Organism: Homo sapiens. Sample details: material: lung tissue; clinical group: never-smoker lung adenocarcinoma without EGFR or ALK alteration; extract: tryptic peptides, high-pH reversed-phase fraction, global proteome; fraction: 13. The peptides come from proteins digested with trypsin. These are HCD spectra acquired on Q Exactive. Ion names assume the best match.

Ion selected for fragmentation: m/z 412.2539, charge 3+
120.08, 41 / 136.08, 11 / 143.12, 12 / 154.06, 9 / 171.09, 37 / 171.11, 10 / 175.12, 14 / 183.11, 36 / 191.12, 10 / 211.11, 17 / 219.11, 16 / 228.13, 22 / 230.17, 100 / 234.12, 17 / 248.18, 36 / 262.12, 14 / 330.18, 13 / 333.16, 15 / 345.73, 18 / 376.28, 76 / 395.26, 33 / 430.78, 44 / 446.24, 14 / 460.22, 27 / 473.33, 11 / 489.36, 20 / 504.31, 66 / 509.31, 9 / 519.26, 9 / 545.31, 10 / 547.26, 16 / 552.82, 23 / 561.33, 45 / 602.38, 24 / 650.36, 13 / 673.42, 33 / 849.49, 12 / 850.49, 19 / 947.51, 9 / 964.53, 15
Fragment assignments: 230.17 is tag ion, 376.28 is y1, 504.31 is y7++, 561.33 is y8++, 430.78 is y6++, 120.08 is immonium F, 395.26 is y5++, 673.42 is y4-NH3, 602.38 is y3-NH3, 552.82 is y8-NH3++, 228.13 is b2, 345.73 is y4++, 234.12 is internal NF-CO, 211.11 is b2-NH3, 219.11 is internal FA, 333.16 is internal NFA, 446.24 is b4, 262.12 is internal NF, 143.12 is internal AV-CO, 545.31 is b5, 171.11 is internal AV, 191.12 is internal FA-CO
Top candidate: LNFAVASRK(+229.16) (99%)
Chemical formula: C53[13C]4H96N15[15N]O14; Theoretical neutral mass: 1233.7396 Da; Mass error: +0.2 ppm; Share of listed intensity explained: 68%; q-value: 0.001